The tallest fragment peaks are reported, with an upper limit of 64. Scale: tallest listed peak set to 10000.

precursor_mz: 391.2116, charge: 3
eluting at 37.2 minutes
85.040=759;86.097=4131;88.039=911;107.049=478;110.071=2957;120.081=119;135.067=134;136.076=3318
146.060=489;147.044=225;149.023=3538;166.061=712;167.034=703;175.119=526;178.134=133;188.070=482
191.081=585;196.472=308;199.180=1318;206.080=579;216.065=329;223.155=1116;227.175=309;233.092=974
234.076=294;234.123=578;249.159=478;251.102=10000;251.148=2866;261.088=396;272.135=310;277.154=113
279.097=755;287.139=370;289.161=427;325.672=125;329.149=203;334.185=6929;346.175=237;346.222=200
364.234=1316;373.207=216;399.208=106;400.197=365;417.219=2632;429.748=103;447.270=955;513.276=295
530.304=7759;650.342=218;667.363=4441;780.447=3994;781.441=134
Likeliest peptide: DYILHLQNR [confident, 99%]
Formula: C52H82N16O15
Precursor mass error: -1.4 ppm
Bonds covered: 7 of 8
Source protein: Putative transcription factor kapC (SMACR_00955, A0A8S8ZUM1)
Position in protein: 200-208
Protein's organism: Sordaria macrospora
Observed mass: 1170.613 Da
Ions assigned:
85.040=759 [n/a];86.097=4131 [Imm-L/I];88.039=911 [a(1)];107.049=478 [n/a];110.071=2957 [Imm-H];120.081=119 [n/a];135.067=134 [n/a];136.076=3318 [Imm-Y]
146.060=489 [n/a];147.044=225 [n/a];149.023=3538 [n/a];166.061=712 [n/a];167.034=703 [n/a];175.119=526 [y(1)];178.134=133 [n/a];188.070=482 [n/a]
191.081=585 [n/a];196.472=308 [n/a];199.180=1318 [int(IL-CO)];206.080=579 [n/a];216.065=329 [n/a];223.155=1116 [int(LH-CO)];227.175=309 [int(IL)];233.092=974 [n/a]
234.076=294 [n/a];234.123=578 [n/a];249.159=478 [int(YI-CO)];251.102=10000 [a(2)];251.148=2866 [int(LH)];261.088=396 [b(2)-H2O];272.135=310 [y(2)-NH3];277.154=113 [int(YI)]
279.097=755 [b(2)];287.139=370 [n/a];289.161=427 [y(2)];325.672=125 [y(5)-NH3++];329.149=203 [n/a];334.185=6929 [y(5)++];346.175=237 [n/a];346.222=200 [n/a]
364.234=1316 [int(ILH)];373.207=216 [n/a];399.208=106 [y(3)-H2O];400.197=365 [y(3)-NH3];417.219=2632 [y(3)];429.748=103 [n/a];447.270=955 [y(7)++];513.276=295 [y(4)-NH3]
530.304=7759 [y(4)];650.342=218 [y(5)-NH3];667.363=4441 [y(5)];780.447=3994 [y(6)];781.441=134 [n/a]

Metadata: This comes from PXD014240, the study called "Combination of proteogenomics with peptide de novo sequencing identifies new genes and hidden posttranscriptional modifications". Source organism: Sordaria macrospora. The sample: strain: R19027 (wild type); genotype: wild type; genome: PRJNA391581; material: mycelium; time: 7 days; medium: BMM liquid medium; method: trypsin digestion, pH 8. The peptides come from proteins digested with trypsin.